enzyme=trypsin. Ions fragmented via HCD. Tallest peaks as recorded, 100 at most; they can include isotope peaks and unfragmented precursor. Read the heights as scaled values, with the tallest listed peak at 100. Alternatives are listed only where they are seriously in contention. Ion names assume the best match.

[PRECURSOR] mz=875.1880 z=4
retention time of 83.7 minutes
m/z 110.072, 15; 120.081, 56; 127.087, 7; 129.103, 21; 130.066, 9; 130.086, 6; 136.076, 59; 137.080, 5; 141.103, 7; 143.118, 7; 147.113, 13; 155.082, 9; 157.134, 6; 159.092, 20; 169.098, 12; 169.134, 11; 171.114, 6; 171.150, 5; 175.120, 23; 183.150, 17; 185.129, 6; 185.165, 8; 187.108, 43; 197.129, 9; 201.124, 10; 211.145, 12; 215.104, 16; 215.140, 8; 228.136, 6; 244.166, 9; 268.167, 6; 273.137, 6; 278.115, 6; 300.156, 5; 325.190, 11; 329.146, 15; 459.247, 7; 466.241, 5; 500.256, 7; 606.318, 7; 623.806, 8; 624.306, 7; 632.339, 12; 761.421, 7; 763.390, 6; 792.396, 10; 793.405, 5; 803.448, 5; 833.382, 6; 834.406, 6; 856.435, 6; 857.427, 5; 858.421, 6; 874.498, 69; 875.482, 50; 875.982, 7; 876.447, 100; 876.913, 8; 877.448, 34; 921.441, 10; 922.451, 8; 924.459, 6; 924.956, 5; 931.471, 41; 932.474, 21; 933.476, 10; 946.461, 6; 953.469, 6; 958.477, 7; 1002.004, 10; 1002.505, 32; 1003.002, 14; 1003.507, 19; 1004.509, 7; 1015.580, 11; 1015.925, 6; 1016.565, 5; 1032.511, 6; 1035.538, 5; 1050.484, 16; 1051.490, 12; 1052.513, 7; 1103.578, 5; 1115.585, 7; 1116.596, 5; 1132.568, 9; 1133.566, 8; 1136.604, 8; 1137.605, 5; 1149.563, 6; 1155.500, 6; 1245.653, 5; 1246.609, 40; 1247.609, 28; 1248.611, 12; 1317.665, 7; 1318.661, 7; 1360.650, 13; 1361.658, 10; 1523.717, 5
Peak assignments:
175.120: y1
459.247: y3
606.318: y4
792.396: y5
921.441: y6
1050.484: y7
1149.563: y8
1246.609: y9
623.806: y9++
1360.650: y10
1523.717: y11
924.459: y14++
215.104: b2
329.146: b3
958.477: b8
1317.665: b11
187.108: a2
127.087: internal GP-CO
155.082: internal GP
169.134: internal PV-CO
183.150: internal PL-CO
197.129: internal PV
211.145: internal PL
228.136: internal LN
268.167: internal GPL
278.115: internal NY
325.190: internal PLN
110.072: imm(H)
120.081: imm(F)
136.076: imm(Y)
159.092: imm(W)
137.080: imm(Y) isotope
624.306: y9++ isotope
793.405: y5 isotope
922.451: y6 isotope
924.956: y14++ isotope
1051.490: y7 isotope
1247.609: y9 isotope
1248.611: y9 2nd isotope
1318.661: b11 isotope
1361.658: y10 isotope
First choice: DVNWTSVRPVYIYGPLNYNPVEEWFFHR (fairly confident, 90%)
Modified residues: none
Chemical formula: C167H229N41O43
Monoisotopic mass: 3496.6993 Da
Precursor error: +6.7 ppm
Intensity explained: 44%
Bond coverage: 15 of 27
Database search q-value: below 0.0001
Neutral mass: 3496.723 Da
Residues whose order the peaks leave open: D1-V2, W4-R8, P9-Y11, I12-G14, P15-N17, F26-H27